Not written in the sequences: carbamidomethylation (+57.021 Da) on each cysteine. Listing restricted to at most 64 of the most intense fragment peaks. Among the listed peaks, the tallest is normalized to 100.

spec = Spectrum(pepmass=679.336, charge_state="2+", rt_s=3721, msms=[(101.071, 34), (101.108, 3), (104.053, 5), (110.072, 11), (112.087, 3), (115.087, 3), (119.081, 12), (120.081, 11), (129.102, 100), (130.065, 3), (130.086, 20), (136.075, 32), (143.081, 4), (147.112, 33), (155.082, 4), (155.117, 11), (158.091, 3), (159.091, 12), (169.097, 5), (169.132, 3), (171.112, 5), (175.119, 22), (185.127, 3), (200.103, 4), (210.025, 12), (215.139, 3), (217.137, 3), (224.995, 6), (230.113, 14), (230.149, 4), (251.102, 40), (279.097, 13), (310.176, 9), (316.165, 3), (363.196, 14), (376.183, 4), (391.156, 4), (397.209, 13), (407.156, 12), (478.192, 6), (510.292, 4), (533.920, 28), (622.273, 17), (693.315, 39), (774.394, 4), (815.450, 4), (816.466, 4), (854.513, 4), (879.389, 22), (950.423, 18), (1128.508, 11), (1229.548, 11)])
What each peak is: 101.108 -> a1, 104.053 -> imm(M), 129.102 -> y1-H2O, 130.086 -> y1-NH3, 136.075 -> imm(Y), 147.112 -> y1, 230.149 -> b2, 310.176 -> y2, 397.209 -> y3, 510.292 -> y4, 1128.508 -> y10, 1229.548 -> y11
Peptide candidates:
  KTAAEDTMLSYK (secure)
Modifications: none
Molecular formula: C58H96N14O21S
Explained intensity: 36%
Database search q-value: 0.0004
Protein's organism: Glycine max
Observed mass: 1356.657 Da
Stretches of unproven order: A3-M8

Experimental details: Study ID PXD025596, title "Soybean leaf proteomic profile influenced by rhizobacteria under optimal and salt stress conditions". The sample analysed here came from Glycine max. Proteins were digested with trypsin. MS/MS acquired on Q Exactive HF.